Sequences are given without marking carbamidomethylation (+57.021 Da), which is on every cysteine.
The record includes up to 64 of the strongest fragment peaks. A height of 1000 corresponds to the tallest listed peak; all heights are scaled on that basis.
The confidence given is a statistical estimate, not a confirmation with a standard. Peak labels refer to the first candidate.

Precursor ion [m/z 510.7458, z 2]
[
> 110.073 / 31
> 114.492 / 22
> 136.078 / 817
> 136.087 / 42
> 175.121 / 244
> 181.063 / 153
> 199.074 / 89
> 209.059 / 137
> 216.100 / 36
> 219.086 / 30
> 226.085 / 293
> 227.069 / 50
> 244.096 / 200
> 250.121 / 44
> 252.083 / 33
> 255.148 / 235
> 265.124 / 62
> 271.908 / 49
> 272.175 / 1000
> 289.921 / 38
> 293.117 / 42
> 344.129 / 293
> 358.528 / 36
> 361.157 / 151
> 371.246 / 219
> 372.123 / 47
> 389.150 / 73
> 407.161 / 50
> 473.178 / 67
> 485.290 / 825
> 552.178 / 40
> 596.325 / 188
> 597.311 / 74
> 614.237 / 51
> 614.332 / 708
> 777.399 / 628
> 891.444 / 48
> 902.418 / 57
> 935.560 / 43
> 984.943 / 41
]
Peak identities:
Imm-Y	136.08
y1	175.12
a2	216.10
b2-H2O	226.09
b2-NH3	227.07
b2	244.10
y2-NH3	255.15
YE-CO internal	265.12
y2	272.18
YE internal	293.12
y3	371.25
b3-H2O	389.15
b3	407.16
y4	485.29
y5-H2O	596.33
y5-NH3	597.31
y5	614.33
y6	777.40
y7	891.44
ID: ENYENVPR (almost certain, 99%)
Modified residues: none | Formula: C43H65N13O16 | Calculated monoisotopic mass: 1019.4672 Da | Mass error: +9.6 ppm | Explained intensity: 80% | Backbone bonds with an ion: 7 of 7 | Precursor neutral mass: 1019.477 Da | Order not fixed by the main ion series: none

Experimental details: The specimen is from Homo sapiens. Fragmentation was done with HCD.